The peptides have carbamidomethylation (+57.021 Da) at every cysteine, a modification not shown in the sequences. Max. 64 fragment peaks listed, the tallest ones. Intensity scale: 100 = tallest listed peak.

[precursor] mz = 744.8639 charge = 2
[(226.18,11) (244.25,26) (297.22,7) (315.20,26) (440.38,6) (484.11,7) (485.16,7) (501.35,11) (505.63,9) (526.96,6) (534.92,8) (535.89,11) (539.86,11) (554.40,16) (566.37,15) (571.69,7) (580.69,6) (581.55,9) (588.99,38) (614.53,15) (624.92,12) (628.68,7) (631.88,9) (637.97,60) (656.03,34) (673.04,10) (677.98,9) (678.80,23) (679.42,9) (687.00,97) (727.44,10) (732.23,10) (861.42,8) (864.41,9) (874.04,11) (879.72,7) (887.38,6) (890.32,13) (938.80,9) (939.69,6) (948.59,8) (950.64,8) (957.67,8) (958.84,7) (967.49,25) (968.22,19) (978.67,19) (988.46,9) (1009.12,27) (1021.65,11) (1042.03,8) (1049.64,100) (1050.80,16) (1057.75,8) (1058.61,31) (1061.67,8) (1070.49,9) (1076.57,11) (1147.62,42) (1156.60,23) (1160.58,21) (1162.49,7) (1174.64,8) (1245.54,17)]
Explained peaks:
m/z 244.25: y2
m/z 315.20: y3
m/z 501.35: y5
m/z 614.53: y6
m/z 727.44: y7
m/z 554.40: y10^2
m/z 637.97: y11^2
m/z 988.46: b8
m/z 1174.64: b10
m/z 1245.54: b11
m/z 226.18: y2-18
m/z 297.22: y3-18
m/z 505.63: y10-98^2
m/z 588.99: y11-98^2
m/z 440.38: b4-98
m/z 890.32: b8-98
m/z 1076.57: b10-98
m/z 1156.60: b10-18
m/z 1147.62: b11-98
Top candidate: TLS[Phospho]RGS[Phospho]ILSVAPK
Estimated confidence: very strong, 98%
Close rivals: none close
Modifications: phosphorylation on S3 and phosphorylation on S6; Formula: C58H107N17O24P2; Theoretical neutral mass: 1487.7150 Da; Precursor error: -1.2 ppm; Matched intensity: 34%; Cleavages seen: 7 of 12; Stretches of unproven order: T1-L2, R4-S6, S9-V10, P12-K13

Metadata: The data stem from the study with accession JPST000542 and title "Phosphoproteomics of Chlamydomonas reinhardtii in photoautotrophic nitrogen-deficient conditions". Conditions of this sample: organism: Chlamydomonas reinhardtii; material: cells; genotype: wild type; medium: photoautotrophic, nitrogen-deficient, air with 5% CO2. Protease: trypsin. Note that the instrument was LTQ Orbitrap. Fragment masses are of low resolution, good to about 0.5 m/z.